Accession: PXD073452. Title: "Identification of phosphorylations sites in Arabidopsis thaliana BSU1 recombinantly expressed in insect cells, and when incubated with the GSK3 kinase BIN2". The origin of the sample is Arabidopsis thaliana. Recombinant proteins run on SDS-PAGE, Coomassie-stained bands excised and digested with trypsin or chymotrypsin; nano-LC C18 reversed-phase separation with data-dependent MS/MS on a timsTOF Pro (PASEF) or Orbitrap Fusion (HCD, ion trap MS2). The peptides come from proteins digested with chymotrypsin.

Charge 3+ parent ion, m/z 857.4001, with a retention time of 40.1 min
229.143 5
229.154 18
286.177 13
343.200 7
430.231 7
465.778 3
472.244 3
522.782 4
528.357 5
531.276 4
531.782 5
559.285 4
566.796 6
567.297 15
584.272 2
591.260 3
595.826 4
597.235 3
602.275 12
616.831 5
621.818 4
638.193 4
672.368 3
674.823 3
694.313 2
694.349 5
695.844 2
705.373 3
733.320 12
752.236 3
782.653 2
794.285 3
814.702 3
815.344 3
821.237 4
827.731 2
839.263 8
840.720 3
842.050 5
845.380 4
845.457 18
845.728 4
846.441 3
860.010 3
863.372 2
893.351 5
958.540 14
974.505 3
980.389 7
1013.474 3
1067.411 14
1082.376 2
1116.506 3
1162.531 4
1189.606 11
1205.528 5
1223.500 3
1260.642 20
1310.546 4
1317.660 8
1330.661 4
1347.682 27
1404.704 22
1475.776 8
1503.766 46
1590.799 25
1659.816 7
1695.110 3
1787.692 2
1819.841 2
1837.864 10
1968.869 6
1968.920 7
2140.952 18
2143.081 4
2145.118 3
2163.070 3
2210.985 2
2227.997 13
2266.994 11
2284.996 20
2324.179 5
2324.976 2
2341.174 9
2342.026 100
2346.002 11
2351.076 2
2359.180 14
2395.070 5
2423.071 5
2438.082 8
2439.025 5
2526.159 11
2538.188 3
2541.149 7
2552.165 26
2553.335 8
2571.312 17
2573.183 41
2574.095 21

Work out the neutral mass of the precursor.
In daltons, 2569.178, from (m/z − 1.00728) × 3.

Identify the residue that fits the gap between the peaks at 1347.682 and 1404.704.
The spacing comes out at 57.022. That corresponds to glycine (G), residue mass 57.021.

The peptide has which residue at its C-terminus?
Leucine or isoleucine, written L/I.

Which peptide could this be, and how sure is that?
TKIKDAMIC[+57.0215]AGASGVSSC[+57.0215]MGDSGGPL
Est. probability: 0.99
Close rivals: none close

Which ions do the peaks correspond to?
mz,ion
229.15,y2
286.18,y3
343.20,y4
430.23,y5
531.28,b9 2+
566.80,b10 2+
584.27,y7-H2O
602.28,y7
621.82,b12-H2O 2+
694.35,b14-NH3 2+
733.32,y8
893.35,y9
980.39,y10
1013.47,b20 2+
1067.41,y11
1162.53,b24-H2O 2+
1189.61,b11
1223.50,y13
1260.64,b12
1310.55,y14
1330.66,b13-NH3
1347.68,b13
1404.70,b14
1475.78,a15
1503.77,b15
1590.80,b16
1659.82,b17-H2O
1819.84,b18-H2O
1837.86,b18
1968.92,b19
2140.95,b21
2210.99,b22-NH3
2228.00,b22
2266.99,b23-H2O
2285.00,b23
2324.98,b24-NH3
2342.03,b24